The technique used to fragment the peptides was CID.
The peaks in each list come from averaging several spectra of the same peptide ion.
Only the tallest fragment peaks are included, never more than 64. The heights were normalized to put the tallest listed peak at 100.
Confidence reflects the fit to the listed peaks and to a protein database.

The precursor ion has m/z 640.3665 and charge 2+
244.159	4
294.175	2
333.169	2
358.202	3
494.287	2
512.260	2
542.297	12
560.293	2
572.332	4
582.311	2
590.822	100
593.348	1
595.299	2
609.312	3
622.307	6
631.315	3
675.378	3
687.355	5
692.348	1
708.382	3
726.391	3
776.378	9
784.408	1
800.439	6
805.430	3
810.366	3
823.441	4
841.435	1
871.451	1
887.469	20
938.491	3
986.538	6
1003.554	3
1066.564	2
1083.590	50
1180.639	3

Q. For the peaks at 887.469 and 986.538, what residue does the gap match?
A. That is a gap of 99.069, so it matches valine (V) (residue mass 99.068).

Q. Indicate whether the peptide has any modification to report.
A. No, none to report.

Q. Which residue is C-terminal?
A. K, that is, lysine.

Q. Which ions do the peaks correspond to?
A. 244.159 = y2; 358.202 = y3; 572.332 = y5; 687.355 = y6; 800.439 = y7; 887.469 = y8; 986.538 = y9; 1083.590 = y10; 542.297 = y10 2+; 1180.639 = y11; 590.822 = y11 2+; 294.175 = b3; 708.382 = b7; 1066.564 = y10-NH3; 582.311 = y11-NH3 2+; 494.287 = int(PPVSL); 512.260 = int(PVSLD); 609.312 = int(PPVSLD)

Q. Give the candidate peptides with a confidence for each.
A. VPPVSLDTINPK
How sure: 0.99
Close rivals: n/a

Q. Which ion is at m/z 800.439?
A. Ion y7 is the peak at m/z 800.439: the last 7 residues (LDTINPK), charge 1+.

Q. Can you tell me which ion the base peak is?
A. The peak at m/z 590.822 is y11 2+: the last 11 residues (PPVSLDTINPK), charge 2+.

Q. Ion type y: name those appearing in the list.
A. y2, y3, y5, y6, y7, y8, y9, y10 and y11.